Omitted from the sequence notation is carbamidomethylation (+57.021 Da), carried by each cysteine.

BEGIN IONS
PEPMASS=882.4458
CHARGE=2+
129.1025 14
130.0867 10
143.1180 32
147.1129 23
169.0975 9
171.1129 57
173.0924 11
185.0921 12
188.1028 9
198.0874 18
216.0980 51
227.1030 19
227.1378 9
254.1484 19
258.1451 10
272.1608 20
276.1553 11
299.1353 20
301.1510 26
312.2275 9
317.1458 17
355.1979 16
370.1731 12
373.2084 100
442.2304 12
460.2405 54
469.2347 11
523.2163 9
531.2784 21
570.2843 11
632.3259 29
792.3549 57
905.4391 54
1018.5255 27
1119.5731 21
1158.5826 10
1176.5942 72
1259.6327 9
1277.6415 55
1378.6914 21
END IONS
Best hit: VATNTTGTLLCTASPEK (99%)
PTMs: only the fixed ones
Monoisotopic mass: 1762.8771 Da
Explained intensity: 92%
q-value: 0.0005
Source protein: peptidylprolyl isomerase (LOC118265865, A0A2H1V350)
Position in protein: 113-129
Organism: Spodoptera frugiperda
Precursor neutral mass: 1762.877 Da
Stretches of unproven order: V1-A2
Marked peaks: 129.1025 = y1-H2O, 130.0867 = y1-NH3, 143.1180 = a2, 147.1129 = y1, 171.1129 = b2, 173.0924 = int(AT), 185.0921 = int(SP), 188.1028 = int(TN-CO), 198.0874 = int(TN-H2O), 216.0980 = int(TN), 227.1030 = int(PE), 254.1484 = b3-H2O, 258.1451 = y2-H2O, 272.1608 = b3, 276.1553 = y2, 299.1353 = int(TNT-H2O), 317.1458 = int(TNT), 355.1979 = y3-H2O, 373.2084 = y3, 442.2304 = y4-H2O, 460.2405 = y4, 531.2784 = y5, 570.2843 = b6-H2O, 632.3259 = y6, 792.3549 = y7, 905.4391 = y8, 1018.5255 = y9, 1119.5731 = y10, 1158.5826 = y11-H2O, 1176.5942 = y11, 1259.6327 = y12-H2O, 1277.6415 = y12, 1378.6914 = y13

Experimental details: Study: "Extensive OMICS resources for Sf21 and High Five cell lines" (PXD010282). Species listed for the study: Spodoptera frugiperda and Trichoplusia ni. Recorded for this sample: strain: Sf21; material: cells; extract: tryptic peptides, high pH reversed-phase prefractionated; method: MaxQuant Andromeda peak list, HCD FTMS. Digestion of the proteins employed trypsin. Fragment m/z values are singly charged equivalents where a charge could be assigned, and as recorded otherwise.